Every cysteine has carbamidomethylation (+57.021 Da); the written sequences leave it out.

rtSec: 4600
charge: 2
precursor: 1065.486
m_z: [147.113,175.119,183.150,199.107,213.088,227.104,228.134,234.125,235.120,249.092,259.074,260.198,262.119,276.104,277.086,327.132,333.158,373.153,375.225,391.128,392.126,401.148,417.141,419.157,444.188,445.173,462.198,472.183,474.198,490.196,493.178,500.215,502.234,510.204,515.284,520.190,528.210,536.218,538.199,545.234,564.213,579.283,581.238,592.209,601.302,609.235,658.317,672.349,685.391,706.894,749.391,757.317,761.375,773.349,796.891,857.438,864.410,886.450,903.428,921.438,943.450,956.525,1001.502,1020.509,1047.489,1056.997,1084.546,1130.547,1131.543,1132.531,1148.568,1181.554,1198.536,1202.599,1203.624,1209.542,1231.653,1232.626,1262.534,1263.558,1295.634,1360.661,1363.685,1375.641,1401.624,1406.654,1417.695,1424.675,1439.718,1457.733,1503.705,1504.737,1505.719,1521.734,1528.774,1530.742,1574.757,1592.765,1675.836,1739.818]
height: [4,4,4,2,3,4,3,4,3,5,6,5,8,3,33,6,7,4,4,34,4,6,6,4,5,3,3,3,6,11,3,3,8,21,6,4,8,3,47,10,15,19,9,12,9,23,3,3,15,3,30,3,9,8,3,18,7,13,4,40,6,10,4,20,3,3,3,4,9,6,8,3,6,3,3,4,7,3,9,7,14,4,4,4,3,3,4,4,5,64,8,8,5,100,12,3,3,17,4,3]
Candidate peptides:
1) M(ox)ENFAPEFQVGDGIGM(ox)DLK, probability 99%
Modifications: oxidation on M1 and oxidation on M16; Share of listed intensity explained: 75%; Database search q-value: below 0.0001; Protein match: Serine/threonine-protein kinase RIO3 (RIOK3, O14730); Position in protein: 179-197
Ion assignments: 147.113 is y1 +K, 260.198 is y2 +L, 375.225 is y3 +D, 579.283 is y5 +GM(ox), 749.391 is y7 +GI, 864.410 is y8 +D, 921.438 is y9 +G, 1020.509 is y10 +V, 1148.568 is y11 +Q, 1295.634 is y12 +F, 1424.675 is y13 +E, 1521.734 is y14 +P, 761.375 is y14^2, 1592.765 is y15 +A, 796.891 is y15^2, 277.086 is b2 +M(ox)E, 391.128 is b3 +N, 538.199 is b4 +F, 609.235 is b5 +A, 1209.542 is b10, 515.284 is y5-64, 685.391 is y7-64, 857.438 is y9-64, 903.428 is y9-18, 1130.547 is y11-18, 1131.543 is y11-17, 1406.654 is y13-18, 1457.733 is y14-64, 1503.705 is y14-18, 1528.774 is y15-64, 1574.757 is y15-18, 1675.836 is y16-64, 213.088 is b2-64, 259.074 is b2-18, 327.132 is b3-64, 474.198 is b4-64, 520.190 is b4-18, 545.234 is b5-64, 592.209 is b5-17, 249.092 is a2, 510.204 is a4, 581.238 is a5, 199.107 is internal PE-28, 227.104 is internal PE, 228.134 is internal QV, 234.125 is internal NF-28, 262.119 is internal NF, 333.158 is internal NFA, 462.198 is internal ENFA, 502.234 is internal PEFQ, 601.302 is internal PEFQV

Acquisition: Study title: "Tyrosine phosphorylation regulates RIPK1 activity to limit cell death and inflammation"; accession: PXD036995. In terms of species, the sample is from Homo sapiens. Conditions of this sample: strain: HEK293T; material: cells; genotype: overexpression of Flag-tagged human RIPK1; treatment: anti-Flag pull-down of Flag-RIPK1; extract: anti-Flag immunoprecipitate, in-gel tryptic digest. Digested with trypsin. Spectra were recorded on Orbitrap Fusion using HCD fragmentation.